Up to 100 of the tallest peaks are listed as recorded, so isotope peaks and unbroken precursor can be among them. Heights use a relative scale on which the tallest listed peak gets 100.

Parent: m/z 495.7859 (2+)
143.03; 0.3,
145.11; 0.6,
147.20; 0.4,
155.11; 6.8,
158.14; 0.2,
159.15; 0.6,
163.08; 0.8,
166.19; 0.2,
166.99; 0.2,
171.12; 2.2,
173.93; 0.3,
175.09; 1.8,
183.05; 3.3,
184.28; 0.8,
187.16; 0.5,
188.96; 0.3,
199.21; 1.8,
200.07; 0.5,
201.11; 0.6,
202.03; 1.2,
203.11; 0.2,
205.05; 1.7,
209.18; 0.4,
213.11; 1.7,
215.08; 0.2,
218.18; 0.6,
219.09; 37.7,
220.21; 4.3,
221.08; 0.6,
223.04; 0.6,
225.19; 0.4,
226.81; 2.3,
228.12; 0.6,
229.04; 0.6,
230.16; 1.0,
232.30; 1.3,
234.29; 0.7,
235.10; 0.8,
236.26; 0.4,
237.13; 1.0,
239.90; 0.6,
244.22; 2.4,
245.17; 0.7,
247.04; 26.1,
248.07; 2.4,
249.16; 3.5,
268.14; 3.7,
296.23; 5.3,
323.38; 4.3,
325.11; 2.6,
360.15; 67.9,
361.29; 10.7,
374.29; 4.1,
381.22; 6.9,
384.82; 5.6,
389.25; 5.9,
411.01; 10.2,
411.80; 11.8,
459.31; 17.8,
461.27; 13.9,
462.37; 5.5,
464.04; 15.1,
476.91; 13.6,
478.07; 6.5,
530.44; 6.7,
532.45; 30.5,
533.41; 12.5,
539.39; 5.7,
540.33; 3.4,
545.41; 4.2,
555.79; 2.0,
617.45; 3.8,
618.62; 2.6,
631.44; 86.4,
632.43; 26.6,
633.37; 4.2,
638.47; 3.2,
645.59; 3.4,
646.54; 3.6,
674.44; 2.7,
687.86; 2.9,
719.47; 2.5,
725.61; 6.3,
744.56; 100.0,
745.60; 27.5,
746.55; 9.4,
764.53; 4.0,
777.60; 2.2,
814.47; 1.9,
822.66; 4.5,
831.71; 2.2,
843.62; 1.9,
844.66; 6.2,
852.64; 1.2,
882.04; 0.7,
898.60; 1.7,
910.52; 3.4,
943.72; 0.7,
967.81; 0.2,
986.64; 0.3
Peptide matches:
#1 M[Oxidation]VIVASGAVK	99%
Formula: C43H79N11O13S | Theoretical neutral mass: 989.5580 Da | Intensity explained: 65% | Cleavages seen: 7 of 9 | Measured neutral mass: 989.557 Da
Ions assigned:
- y(4), 374.29
- y(5), 461.27
- y(6), 532.45
- y(7), 631.44
- y(8), 744.56
- b(2), 247.04
- b(3), 360.15
- b(4), 459.31
- b(5), 530.44
- b(6), 617.45
- b(7), 674.44
- b(9), 844.66
- a(2), 219.09
- b(3) 13C, 361.29
- y(5) 13C, 462.37
- y(6) 13C, 533.41
- y(7) 13C, 632.43

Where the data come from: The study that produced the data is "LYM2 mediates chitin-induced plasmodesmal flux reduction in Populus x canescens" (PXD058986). Material from Populus tremula x Populus alba was analysed. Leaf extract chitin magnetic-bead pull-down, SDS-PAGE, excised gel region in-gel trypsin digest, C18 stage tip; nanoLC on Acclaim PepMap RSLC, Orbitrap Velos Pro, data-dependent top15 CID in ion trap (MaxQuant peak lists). The sample: strain: INRA 717-1B4; material: leaf; extract: chitin bead affinity pull-down, SDS-PAGE gel slice in-gel tryptic digest. The proteins underwent trypsin digestion. The data come from LTQ Orbitrap Velos. Low-resolution MS/MS; allow 0.5 m/z on fragment masses.